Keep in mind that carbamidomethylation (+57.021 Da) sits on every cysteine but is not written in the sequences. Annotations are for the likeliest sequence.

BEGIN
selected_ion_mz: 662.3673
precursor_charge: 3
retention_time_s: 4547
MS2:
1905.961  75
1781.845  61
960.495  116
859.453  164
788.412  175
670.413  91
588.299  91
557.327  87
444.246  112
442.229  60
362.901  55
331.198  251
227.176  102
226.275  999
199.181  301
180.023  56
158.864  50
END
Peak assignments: 331.198 (y3); 588.299 (y5); 788.412 (y7); 859.453 (y8); 960.495 (y9); 227.176 (b2); 557.327 (b5); 670.413 (b6); 442.229 (y4-H2O); 199.181 (a2); 444.246 (internal ITTQ)
Candidates, best first:
1. IITTQLLNQTATVQEPSK 90%
Modified residues: none
Elemental formula: C86H149N23O30
Calculated monoisotopic mass: 1984.0841 Da
Precursor error: -2.0 ppm
Intensity explained: 54%
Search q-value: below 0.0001
From protein: Light-independent protochlorophyllide reductase subunit B (chlB, P36437)
Location: 357-374
Organism: Chlamydomonas reinhardtii
Residues the ladder does not order: T3-Q5, L7-Q9, T12-V13, Q14-E15, P16-K18

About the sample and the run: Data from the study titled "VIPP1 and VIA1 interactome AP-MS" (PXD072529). Species in the dataset: Synechocystis sp. PCC 6803 and Chlamydomonas reinhardtii. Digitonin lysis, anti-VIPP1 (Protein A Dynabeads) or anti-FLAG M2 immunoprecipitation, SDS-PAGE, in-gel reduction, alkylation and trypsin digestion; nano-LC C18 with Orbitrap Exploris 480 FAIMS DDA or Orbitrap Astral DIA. Enzyme used for proteolysis: trypsin. Spectra were acquired by HCD fragmentation.